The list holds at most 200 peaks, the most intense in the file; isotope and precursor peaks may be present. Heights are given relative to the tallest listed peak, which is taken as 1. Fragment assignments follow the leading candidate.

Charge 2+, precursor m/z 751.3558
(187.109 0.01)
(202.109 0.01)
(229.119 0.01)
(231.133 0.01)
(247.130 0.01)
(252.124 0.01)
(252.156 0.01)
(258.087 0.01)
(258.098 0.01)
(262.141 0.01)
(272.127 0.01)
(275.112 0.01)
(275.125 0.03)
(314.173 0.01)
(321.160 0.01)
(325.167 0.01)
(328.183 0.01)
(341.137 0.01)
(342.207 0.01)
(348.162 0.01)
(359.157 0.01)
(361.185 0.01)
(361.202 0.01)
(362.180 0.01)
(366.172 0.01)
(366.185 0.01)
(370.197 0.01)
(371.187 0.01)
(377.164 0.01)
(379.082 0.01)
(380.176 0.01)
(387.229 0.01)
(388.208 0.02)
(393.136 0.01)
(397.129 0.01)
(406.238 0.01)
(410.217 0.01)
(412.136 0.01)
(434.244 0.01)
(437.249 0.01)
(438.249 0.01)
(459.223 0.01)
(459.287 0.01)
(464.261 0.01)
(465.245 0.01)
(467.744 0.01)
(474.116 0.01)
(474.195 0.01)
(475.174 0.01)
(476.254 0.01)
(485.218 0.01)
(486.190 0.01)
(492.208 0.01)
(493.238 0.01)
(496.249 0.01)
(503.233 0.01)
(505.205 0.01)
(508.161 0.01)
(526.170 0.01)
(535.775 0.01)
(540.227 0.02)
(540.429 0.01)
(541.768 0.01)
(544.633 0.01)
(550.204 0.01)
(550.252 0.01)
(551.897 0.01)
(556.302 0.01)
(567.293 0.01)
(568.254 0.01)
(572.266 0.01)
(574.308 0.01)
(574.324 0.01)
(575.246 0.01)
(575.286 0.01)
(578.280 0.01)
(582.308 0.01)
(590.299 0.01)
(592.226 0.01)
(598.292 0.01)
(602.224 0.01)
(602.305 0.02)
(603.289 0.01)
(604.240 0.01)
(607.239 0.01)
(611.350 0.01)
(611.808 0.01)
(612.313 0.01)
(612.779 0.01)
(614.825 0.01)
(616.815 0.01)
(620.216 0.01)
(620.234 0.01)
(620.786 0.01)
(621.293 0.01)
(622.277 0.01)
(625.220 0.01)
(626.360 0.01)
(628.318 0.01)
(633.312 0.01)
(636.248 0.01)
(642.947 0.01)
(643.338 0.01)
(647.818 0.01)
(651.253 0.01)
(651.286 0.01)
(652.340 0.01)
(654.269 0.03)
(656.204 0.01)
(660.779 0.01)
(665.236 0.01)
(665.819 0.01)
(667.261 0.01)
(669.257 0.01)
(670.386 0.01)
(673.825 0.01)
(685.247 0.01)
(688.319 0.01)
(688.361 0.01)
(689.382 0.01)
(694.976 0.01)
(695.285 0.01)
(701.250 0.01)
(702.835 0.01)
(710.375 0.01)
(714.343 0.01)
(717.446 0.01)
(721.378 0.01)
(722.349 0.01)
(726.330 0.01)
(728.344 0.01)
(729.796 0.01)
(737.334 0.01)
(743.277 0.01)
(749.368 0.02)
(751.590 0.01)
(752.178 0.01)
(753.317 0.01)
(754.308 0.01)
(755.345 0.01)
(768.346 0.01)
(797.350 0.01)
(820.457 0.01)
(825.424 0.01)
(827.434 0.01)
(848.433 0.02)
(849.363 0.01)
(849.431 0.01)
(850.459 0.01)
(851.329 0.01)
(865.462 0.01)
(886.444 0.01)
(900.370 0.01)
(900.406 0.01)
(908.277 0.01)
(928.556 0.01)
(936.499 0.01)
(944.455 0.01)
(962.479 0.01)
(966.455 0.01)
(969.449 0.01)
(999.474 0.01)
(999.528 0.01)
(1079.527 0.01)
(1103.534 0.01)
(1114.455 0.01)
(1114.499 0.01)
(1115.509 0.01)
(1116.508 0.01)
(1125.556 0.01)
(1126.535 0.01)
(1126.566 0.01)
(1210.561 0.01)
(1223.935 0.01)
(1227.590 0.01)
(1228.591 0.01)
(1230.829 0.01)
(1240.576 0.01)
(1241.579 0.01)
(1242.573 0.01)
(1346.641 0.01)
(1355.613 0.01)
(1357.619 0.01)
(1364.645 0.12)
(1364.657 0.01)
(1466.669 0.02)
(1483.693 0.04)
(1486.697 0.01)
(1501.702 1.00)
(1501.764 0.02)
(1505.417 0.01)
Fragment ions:
| m/z | ion |
|---|---|
| 262.141 | y2+ |
| 377.164 | y3+ |
| 540.227 | y4+ |
| 654.269 | y5+ |
| 900.406 | y7+ |
| 999.474 | y8+ |
| 1114.499 | y9+ |
| 1227.590 | y10+ |
| 1364.645 | y11+ |
| 275.125 | b2+ |
| 388.208 | b3+ |
| 503.233 | b4+ |
| 602.305 | b5+ |
| 749.368 | b6+ |
| 848.433 | b7+ |
| 962.479 | b8+ |
| 1125.556 | b9+ |
| 1240.576 | b10+ |
| 620.786 | b10++ |
| 1355.613 | b11+ |
| 359.157 | y3-H2O+ |
| 1210.561 | y10-NH3+ |
| 1346.641 | y11-H2O+ |
| 673.825 | y11-H2O++ |
| 370.197 | b3-H2O+ |
| 485.218 | b4-H2O+ |
| 366.185 | b6-H2O++ |
| 247.130 | a2+ |
| 574.308 | a5+ |
| 721.378 | a6+ |
| 1501.702 | parent+ |
| 328.183 | int. LDV |
| 361.185 | int. FVN |
| 393.136 | int. NYD |
| 465.245 | int. HLDV |
| 492.208 | int. VNYD |
| 849.431 | b7+ isotope |
| 1126.566 | b9+ isotope |
| 1228.591 | y10+ isotope |
| 1241.579 | b10+ isotope |
| 1242.573 | b10+ 2nd isotope |
Suggested sequence: HHLDVFVNYDDK
Confidence: 99%
Theoretical neutral mass: 1500.6997 Da
Share of listed intensity explained: 84%
Taxon: Akkermansia muciniphila

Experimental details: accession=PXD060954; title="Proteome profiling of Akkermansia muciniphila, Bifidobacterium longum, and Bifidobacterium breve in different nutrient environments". Biological source: Akkermansia muciniphila ATCC BAA-835. The sample: strain: ATCC BAA-835; treatment: monoculture; medium: BHI base medium; material: cell pellet; time: 24 h. Digestion protease: trypsin. Run on timsTOF Pro.